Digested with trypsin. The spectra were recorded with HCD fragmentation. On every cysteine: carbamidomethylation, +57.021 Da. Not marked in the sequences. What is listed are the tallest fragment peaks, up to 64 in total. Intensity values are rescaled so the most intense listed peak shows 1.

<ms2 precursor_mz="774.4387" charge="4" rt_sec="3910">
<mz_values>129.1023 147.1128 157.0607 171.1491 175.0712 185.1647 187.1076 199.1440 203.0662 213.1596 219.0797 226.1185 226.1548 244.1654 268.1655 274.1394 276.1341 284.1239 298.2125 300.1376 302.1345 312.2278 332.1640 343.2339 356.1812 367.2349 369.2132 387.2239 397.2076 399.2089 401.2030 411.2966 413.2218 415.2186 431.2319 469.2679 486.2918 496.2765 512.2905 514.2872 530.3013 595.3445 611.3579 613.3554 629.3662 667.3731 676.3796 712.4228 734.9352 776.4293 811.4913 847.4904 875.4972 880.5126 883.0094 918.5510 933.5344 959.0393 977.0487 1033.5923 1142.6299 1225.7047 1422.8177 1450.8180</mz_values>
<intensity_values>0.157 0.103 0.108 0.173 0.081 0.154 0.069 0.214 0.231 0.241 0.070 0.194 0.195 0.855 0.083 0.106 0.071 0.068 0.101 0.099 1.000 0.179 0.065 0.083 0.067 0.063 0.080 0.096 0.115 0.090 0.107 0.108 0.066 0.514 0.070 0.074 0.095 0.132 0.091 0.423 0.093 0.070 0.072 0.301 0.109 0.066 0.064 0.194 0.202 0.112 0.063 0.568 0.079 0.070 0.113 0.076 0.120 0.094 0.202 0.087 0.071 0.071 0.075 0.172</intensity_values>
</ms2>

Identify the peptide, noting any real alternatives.
1. SDVLVVVVSMLSTAPQPIRNIVFQSAVPK, probability 99%

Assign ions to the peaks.
y1-H2O 129.1023; y1 147.1128; internal VV-CO 171.1491; a2 175.0712; internal VL-CO 185.1647; internal VS 187.1076; internal VV 199.1440; b2 203.0662; internal VL 213.1596; internal SM 219.0797; internal PQ 226.1185; y2-H2O 226.1548; y2 244.1654; internal AVP 268.1655; a3 274.1394; internal FQ 276.1341; b3-H2O 284.1239; internal VVV 298.2125; b3 302.1345; internal VLV 312.2278; internal SML 332.1640; y3 343.2339; a4 387.2239; b4-H2O 397.2076; internal VLVV 411.2966; b4 415.2186; internal VSML 431.2319; a5 486.2918; b5-H2O 496.2765; b5 514.2872; b6-H2O 595.3445; b6 613.3554; y6 629.3662; b7 712.4228; y13++ 734.9352; y7 776.4293; b8 811.4913; y15++ 847.4904; y8 875.4972; b9-H2O 880.5126; y16++ 883.0094; y17++ 933.5344; y18++ 977.0487; y19++ 1033.5923